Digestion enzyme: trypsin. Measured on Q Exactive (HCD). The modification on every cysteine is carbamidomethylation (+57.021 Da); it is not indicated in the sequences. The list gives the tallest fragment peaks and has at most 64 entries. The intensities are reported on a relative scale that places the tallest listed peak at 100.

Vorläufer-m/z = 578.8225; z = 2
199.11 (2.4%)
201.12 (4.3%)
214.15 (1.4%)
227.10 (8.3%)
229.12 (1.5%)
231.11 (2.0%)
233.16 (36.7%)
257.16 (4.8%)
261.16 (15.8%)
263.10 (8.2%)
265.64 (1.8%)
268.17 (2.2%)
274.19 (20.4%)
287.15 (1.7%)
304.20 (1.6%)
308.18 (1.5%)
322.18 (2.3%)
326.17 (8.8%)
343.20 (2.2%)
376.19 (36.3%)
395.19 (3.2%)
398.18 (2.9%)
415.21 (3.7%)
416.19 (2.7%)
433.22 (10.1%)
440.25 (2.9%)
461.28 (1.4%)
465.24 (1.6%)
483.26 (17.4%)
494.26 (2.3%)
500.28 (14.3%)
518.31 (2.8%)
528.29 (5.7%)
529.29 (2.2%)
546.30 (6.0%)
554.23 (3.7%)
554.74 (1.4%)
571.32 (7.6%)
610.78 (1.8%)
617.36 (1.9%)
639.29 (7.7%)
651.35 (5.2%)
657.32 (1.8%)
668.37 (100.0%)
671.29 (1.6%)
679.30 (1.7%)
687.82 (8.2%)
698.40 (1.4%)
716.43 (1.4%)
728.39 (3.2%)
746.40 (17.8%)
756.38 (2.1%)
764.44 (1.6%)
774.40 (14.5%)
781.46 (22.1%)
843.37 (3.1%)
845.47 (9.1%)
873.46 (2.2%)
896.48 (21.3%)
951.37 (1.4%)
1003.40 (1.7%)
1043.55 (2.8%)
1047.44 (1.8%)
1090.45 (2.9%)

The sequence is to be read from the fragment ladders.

At charge 2+, a precursor m/z of 578.8225 gives a neutral mass of 1155.630 Da.

From a start of water plus a proton (19.018), the y ions read from the C-terminal end:
y2 274.19: +255.17 = a gap that could be R + V
y4 500.28: +226.09 = a gap that could be E + P
y5 571.32: +71.04 = A
y6 668.37: +97.05 = P
y7 781.46: +113.09 = L/I
y8 896.48: +115.02 = D
y9 1043.55: +147.07 = F
From the last y ion to the whole peptide (MH+): 113.09 = L/I

From a start of one proton (1.007), the b ions read from the N-terminal end:
b2 261.16: +260.15 = a gap that could be F + L/I
b3 376.19: +115.03 = D

So far the sequence reads LFDLPA<226.09><255.17>, with masses in place of the unread parts. Mass does not tell L from I, so L stands for either.

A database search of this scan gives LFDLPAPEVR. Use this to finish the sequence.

226.09: PE, 226.095 by calculation
255.17: VR, 255.170 by calculation
Its calculated mass is 1155.629 Da, and the precursor gives 1155.630.

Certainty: very strong
Fragment ions: 274.19 is y2; 500.28 is y4; 571.32 is y5; 668.37 is y6; 781.46 is y7; 896.48 is y8; 1043.55 is y9; 261.16 is b2; 376.19 is b3; 257.16 is y2-NH3; 483.26 is y4-NH3; 651.35 is y6-NH3; 764.44 is y7-NH3; 233.16 is a2; 199.11 is int PE-CO; 201.12 is int DL-CO; 227.10 is int PE; 229.12 is int DL; 263.10 is int FD; 326.17 is int DLP; 395.19 is int PAPE; 494.26 is int PAPEV